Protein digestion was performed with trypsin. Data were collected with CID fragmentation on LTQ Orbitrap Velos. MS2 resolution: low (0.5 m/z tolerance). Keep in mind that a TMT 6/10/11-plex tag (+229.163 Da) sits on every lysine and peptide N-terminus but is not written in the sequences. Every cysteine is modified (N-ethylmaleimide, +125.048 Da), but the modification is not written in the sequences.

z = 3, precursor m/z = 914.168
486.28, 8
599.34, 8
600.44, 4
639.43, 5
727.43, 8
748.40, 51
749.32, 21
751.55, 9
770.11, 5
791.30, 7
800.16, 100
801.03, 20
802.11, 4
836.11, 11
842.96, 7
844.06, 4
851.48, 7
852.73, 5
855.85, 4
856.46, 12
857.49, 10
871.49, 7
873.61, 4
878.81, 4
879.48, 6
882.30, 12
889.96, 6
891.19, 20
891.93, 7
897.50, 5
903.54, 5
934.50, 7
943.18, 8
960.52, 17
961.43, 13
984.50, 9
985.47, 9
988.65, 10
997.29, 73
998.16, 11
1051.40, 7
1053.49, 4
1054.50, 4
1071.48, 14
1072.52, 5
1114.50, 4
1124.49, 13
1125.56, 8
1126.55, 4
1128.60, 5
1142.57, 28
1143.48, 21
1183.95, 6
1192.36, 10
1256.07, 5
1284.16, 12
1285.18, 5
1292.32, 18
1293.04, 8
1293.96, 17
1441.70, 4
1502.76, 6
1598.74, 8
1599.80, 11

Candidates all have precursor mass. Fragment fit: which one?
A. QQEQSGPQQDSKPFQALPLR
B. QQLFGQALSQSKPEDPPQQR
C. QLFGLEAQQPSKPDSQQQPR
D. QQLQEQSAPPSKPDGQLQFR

QQLQEQSAPPSKPDGQLQFR, listed as D.

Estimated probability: 0.99
Marked peaks:
b2 486.28
b3 599.34
b3 iso1 600.44
b4 727.43
y6 748.40
y6 iso1 749.32
y11 2+ 751.55
y12 2+ 800.16
b5 856.46
y14 2+ 879.48
b12 2+ 891.19
y15 2+ 943.18
y8 960.52
y8 iso1 961.43
b6 984.50
b14 2+ 997.29
b7-H2O 1053.49
b7 or y17 2+ 1071.48
b8-H2O 1124.49
y18 2+ 1128.60
b8 1142.57
b8 iso1 1143.48
y19 2+ 1192.36
b19 2+ 1284.16
y12 1598.74